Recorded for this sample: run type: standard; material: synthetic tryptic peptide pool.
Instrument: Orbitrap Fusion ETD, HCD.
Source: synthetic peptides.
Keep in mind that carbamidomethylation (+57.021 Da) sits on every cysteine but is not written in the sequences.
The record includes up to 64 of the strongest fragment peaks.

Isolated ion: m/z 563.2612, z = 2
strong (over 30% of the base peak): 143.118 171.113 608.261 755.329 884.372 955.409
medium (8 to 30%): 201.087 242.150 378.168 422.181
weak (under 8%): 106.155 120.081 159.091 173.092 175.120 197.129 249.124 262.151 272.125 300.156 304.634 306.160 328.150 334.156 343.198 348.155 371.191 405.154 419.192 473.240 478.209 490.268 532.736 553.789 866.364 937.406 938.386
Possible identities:
  AVAEFWCSR	confident
Modifications: only the fixed ones
Molecular formula: C50H72N14O14S
Theoretical neutral mass: 1124.5073 Da
Mass error: +0.5 ppm
Cleavages seen: 7 of 8
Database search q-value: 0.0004
Precursor neutral mass: 1124.508 Da
Interpreted peaks: immonium F at 120.08 | a2 at 143.12 | immonium W at 159.09 | b2 at 171.11 | internal AE-28 at 173.09 | y1 at 175.12 | internal AE at 201.09 | b3 at 242.15 | y2 at 262.15 | internal VAE at 300.16 | y4^2+ at 304.63 | internal FW-28 at 306.16 | internal FW at 334.16 | a4 at 343.20 | internal AEF at 348.16 | b4 at 371.19 | y5^2+ at 378.17 | y3-17 at 405.15 | y3 at 422.18 | y7^2+ at 478.21 | y4 at 608.26 | y5 at 755.33 | y6-18 at 866.36 | y6 at 884.37 | y7-18 at 937.41 | y7-17 at 938.39 | y7 at 955.41